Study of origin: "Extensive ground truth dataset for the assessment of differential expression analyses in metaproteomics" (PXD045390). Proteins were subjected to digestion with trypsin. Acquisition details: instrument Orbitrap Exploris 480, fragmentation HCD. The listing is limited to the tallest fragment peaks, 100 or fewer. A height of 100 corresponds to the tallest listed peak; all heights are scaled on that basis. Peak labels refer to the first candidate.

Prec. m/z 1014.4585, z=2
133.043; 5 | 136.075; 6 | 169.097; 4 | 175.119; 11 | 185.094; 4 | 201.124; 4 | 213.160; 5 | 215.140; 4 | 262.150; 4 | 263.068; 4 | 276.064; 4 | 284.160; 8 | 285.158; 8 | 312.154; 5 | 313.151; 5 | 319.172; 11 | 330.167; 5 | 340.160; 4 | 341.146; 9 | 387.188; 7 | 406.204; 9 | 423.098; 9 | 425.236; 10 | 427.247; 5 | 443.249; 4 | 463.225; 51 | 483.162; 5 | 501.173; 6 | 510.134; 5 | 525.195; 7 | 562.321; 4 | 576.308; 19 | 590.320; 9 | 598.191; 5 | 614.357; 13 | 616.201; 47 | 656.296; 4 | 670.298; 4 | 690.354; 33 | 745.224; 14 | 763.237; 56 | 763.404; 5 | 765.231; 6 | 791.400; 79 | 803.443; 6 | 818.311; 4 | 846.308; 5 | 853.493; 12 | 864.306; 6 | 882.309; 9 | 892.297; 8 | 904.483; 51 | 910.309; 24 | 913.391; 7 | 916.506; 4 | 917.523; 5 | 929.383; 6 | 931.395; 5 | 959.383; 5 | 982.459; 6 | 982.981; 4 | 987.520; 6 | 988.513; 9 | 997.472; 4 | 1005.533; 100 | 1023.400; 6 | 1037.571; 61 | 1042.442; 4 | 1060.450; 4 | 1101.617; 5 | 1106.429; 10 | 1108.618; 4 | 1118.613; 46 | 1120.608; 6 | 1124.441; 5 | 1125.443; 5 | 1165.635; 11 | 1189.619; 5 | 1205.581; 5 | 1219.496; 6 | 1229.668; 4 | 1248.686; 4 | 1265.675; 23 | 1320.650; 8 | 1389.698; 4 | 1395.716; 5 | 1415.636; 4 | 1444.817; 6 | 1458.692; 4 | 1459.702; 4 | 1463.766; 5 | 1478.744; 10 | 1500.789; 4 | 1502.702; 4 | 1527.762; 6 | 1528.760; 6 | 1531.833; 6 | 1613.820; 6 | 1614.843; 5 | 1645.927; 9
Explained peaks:
m/z 133.043: immonium C(cam)
m/z 169.097: a2
m/z 175.119: y1
m/z 215.140: internal-LT
m/z 262.150: y2
m/z 263.068: internal-DM[+15.9949]
m/z 276.064: internal-C[+57.0215]D
m/z 313.151: a4
m/z 319.172: y3
m/z 341.146: b4
m/z 406.204: y4
m/z 423.098: internal-C[+57.0215]DM[+15.9949]
m/z 463.225: y5
m/z 483.162: b5-H2O
m/z 501.173: b5
m/z 510.134: internal-SC[+57.0215]DM[+15.9949]
m/z 576.308: y6
m/z 598.191: b6-H2O
m/z 616.201: b6
m/z 690.354: y7
m/z 745.224: b7-H2O
m/z 763.237: b7
m/z 791.400: y8
m/z 846.308: b8-CH4SO
m/z 882.309: a8
m/z 892.297: b8-H2O
m/z 904.483: y9
m/z 910.309: b8
m/z 982.459: parent-CH4SO²⁺
m/z 987.520: y10-H2O
m/z 988.513: y10-NH3
m/z 1005.533: y10
m/z 1023.400: b9
m/z 1106.429: b10-H2O
m/z 1118.613: y11
m/z 1124.441: b10
m/z 1125.443: b10+i
m/z 1219.496: b11-H2O
m/z 1265.675: y12
m/z 1527.762: y14
m/z 1528.760: y14+i
Sequence: VN[-17.0265]GSC[+57.0215]DM[+15.9949]FLTLTNLGSGSR (0.70); else anything else (0.30)